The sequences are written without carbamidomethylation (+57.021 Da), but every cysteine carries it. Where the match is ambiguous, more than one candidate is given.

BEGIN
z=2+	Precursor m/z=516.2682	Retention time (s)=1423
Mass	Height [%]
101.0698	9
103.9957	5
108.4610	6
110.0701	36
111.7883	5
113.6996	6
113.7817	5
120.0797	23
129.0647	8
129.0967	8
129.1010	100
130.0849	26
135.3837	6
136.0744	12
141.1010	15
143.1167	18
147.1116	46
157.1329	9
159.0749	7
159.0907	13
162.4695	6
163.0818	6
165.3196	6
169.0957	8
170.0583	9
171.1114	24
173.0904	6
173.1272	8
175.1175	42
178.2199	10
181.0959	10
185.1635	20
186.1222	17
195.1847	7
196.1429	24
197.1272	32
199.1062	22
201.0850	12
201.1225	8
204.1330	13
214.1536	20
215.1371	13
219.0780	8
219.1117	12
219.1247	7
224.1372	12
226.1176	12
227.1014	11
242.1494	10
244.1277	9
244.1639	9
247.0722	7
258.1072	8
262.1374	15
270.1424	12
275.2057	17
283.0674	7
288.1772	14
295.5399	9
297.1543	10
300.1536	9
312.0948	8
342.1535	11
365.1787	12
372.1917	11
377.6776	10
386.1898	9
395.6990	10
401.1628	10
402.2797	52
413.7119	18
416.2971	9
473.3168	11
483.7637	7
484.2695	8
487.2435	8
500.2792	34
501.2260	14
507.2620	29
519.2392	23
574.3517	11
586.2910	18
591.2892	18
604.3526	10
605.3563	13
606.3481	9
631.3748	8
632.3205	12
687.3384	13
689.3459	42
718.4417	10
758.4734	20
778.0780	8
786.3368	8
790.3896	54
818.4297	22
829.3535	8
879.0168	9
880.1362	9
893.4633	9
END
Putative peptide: QLTGLEQDK [confident, 99%]
Modifications: none
Formula: C43H74N12O17
Monoisotopic mass: 1030.5295 Da
Mass error: -7.4 ppm
Matched intensity: 30%
Backbone bonds with an ion: 6 of 8
Observed mass: 1030.522 Da
Residues the ladder does not order: Q1-L2, E6-Q7
Peaks accounted for:
  129.1010 y1-H2O
  790.3896 y7
  147.1116 y1
  689.3459 y6
  507.2620 precursor-H2O++
  130.0849 y1-NH3
  519.2392 y4
  214.1536 a2
  262.1374 y2
  501.2260 y4-H2O
  632.3205 y5
  224.1372 b2-H2O
  372.1917 y3-H2O
  395.6990 y7++
  242.1494 b2
  300.1536 GLE internal
  101.0698 a1
  244.1277 y2-H2O

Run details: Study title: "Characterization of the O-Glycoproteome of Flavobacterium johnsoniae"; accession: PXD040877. Species of origin: Flavobacterium johnsoniae UW101. Recorded for this sample: strain: UW101; material: soluble fraction; extract: SDS-PAGE gel bands, trypsin digest. enzyme=trypsin. The data come from Orbitrap Fusion Lumos.